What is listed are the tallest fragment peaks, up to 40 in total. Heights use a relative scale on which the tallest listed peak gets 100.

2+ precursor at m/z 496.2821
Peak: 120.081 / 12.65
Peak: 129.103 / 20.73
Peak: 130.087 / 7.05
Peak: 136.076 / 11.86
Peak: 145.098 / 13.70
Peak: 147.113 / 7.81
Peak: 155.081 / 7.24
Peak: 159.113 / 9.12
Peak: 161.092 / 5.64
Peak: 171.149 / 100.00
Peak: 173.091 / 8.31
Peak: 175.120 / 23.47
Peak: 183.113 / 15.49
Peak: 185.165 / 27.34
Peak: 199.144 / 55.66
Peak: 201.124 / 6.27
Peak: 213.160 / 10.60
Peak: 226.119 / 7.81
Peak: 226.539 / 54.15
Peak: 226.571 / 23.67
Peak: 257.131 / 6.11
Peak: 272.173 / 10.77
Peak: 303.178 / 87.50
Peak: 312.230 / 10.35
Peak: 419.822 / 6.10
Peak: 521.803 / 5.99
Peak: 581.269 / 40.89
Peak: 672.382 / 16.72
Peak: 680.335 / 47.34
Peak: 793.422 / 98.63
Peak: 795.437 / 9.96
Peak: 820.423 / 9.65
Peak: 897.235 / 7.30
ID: VVIVYDQR [99%]
Modifications: none
Formula: C45H74N12O13
Monoisotopic mass: 990.5498 Da
Intensity explained: 65%
Backbone bonds with an ion: 5 of 7
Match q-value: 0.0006
Stretches of unproven order: Y5-D6
Fragment assignments:
136.076: imm(Y)
171.149: a2
175.120: y1
185.165: int(VI-CO)
199.144: b2
213.160: int(VI)
303.178: y2
312.230: b3
581.269: y4
680.335: y5
793.422: y6

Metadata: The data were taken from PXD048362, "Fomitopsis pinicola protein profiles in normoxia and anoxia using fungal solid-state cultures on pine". Material from Fomitopsis pinicola was analysed. The protein sample was treated with trypsin for digestion. The spectra were recorded on Orbitrap Exploris 480.